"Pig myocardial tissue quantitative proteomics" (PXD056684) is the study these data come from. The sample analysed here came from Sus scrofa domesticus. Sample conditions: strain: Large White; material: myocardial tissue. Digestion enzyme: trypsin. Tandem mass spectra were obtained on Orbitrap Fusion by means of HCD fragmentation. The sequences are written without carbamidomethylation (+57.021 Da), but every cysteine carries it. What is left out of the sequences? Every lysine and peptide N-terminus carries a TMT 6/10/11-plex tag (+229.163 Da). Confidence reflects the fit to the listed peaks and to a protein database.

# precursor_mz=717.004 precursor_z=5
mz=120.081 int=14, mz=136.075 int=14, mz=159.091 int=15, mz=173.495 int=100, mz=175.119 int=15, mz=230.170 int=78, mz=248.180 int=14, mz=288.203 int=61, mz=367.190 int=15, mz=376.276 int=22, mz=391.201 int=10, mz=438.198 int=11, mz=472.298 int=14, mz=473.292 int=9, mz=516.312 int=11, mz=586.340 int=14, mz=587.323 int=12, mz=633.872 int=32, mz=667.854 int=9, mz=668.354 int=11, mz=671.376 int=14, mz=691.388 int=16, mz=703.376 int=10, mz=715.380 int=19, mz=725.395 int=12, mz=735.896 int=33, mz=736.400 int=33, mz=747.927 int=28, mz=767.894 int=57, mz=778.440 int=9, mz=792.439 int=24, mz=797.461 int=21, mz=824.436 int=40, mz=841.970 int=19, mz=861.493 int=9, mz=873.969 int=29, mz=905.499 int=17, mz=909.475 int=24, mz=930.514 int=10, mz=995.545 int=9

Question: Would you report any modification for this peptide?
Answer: Yes, namely oxidation on M4.

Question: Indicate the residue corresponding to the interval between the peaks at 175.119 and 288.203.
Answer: Between the peaks lies a gap of 113.084, matching leucine or isoleucine (L/I), for which the residue mass is 113.084.

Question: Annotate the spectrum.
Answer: 230.17 cleaved tag | 288.20 y2 | 767.89 b9^2 | 824.44 b10^2 | 633.87 y9^2 | 873.97 b11^2 | 747.93 y11^2 | 909.48 y8 | 797.46 y12^2 | 691.39 y10^2 | 175.12 y1 | 472.30 b2 | 586.34 b3 | 725.40 y6 | 668.35 b7^2 13C | 438.20 internal PPQD | 703.38 b8^2 | 930.51 b12^2 | 667.85 b7^2 | 473.29 internal DK | 861.49 y13^2

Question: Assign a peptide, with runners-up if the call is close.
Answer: IENM(ox)EDKAELVLQVIDKPSPPQDIR (prob. 0.99)

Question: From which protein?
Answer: Myosin-binding protein C, cardiac-type (A0A8D1JYK6), residues 1234 to 1258; the same sequence is also encoded elsewhere (other genes: 26).

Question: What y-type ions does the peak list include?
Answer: y1, y2, y6, y8, y9, y10, y11, y12 and y13.

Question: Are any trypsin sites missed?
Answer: Uncut after K7; total 1.

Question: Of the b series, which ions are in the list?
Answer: b2, b3, b7, b8, b9, b10, b11 and b12.